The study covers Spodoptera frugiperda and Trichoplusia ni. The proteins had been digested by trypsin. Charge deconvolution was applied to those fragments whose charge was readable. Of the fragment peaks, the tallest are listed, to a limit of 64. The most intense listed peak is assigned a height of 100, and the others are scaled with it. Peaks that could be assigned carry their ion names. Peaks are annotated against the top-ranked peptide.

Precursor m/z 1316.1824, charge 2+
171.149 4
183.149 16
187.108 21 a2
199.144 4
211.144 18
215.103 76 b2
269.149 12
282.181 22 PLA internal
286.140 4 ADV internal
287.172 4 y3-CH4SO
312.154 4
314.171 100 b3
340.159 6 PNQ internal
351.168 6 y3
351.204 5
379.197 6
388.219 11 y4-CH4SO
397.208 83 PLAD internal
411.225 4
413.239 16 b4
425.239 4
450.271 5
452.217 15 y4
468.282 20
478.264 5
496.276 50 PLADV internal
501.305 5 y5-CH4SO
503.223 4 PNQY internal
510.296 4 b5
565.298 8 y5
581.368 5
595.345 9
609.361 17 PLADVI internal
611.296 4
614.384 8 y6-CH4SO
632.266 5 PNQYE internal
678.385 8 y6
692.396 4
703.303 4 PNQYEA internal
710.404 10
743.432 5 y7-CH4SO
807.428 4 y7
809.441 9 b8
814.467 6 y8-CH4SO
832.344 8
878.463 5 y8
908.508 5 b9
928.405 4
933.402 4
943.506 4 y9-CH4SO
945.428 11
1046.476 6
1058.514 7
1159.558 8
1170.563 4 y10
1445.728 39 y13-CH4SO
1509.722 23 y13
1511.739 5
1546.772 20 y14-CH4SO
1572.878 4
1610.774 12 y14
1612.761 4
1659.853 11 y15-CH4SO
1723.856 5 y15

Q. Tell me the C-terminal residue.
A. It is lysine (K).

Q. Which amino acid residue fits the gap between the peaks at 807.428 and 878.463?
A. For a gap of 71.035, the match is alanine (A), with residue mass 71.037.

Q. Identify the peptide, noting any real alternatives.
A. DVVVPLADVITPNQYEAELITGM(ox)K (confidence 99%)

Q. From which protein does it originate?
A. Pyridoxal kinase (LOC118269216, A0A2H1V1A9, Spodoptera frugiperda), residues 135 to 158.

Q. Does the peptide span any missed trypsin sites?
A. None were missed.

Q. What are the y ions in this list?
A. y3, y4, y5, y6, y7, y8, y10, y13, y14 and y15.

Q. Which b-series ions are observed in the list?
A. b2, b3, b4, b5, b8 and b9.